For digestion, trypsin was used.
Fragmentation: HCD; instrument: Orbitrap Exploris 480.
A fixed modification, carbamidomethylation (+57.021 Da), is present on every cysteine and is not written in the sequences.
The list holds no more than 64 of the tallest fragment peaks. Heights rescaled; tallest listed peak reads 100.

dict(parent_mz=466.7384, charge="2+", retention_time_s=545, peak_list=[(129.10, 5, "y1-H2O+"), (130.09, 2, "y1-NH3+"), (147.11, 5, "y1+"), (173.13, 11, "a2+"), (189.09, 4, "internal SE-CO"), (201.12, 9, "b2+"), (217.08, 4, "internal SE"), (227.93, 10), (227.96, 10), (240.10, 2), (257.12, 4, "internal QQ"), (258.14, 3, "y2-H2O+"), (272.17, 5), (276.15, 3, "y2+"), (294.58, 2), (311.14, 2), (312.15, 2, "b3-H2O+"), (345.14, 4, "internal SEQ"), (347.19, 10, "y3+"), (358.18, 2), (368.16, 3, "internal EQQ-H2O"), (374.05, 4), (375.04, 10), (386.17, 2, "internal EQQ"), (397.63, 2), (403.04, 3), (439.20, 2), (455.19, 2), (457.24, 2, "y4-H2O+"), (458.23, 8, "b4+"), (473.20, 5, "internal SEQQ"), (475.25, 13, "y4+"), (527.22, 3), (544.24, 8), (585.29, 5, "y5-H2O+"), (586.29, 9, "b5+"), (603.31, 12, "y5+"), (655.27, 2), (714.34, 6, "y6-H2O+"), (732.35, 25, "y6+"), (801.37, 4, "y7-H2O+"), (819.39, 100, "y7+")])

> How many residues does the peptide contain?
Number of residues: 8.

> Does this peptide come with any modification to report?
Nope.

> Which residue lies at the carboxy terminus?
Lysine (K)

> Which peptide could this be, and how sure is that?
ISEQQAEK [0.99]

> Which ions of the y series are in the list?
y1, y2, y3, y4, y5, y6 and y7.

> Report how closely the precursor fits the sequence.
The calculated m/z is 466.7378, so the error is +1.3 ppm.